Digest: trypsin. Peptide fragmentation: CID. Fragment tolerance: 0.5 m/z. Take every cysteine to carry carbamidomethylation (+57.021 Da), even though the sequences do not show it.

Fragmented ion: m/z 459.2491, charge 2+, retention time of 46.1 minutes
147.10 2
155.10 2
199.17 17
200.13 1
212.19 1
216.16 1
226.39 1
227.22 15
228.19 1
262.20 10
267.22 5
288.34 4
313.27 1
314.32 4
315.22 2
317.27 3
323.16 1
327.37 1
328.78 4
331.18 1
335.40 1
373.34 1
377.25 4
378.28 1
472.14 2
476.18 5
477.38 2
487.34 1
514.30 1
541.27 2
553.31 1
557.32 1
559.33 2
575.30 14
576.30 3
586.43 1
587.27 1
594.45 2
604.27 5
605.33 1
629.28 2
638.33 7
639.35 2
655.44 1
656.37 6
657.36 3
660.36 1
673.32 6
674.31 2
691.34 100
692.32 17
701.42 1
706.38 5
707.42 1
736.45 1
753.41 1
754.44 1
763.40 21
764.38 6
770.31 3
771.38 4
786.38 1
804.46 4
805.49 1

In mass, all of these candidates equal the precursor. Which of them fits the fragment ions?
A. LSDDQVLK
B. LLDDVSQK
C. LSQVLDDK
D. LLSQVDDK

D

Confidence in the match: firm
Assigned peaks:
y1	147.10
a2	199.17
b2	227.22
y2	262.20
b3	314.32
y3	377.25
y3 13C	378.28
y4	476.18
b5	541.27
y5	604.27
y5 13C	605.33
b6-18	638.33
b6	656.37
b6 13C	657.36
y6-18	673.32
y6	691.34
y6 13C	692.32
b7	771.38
y7	804.46
y7 13C	805.49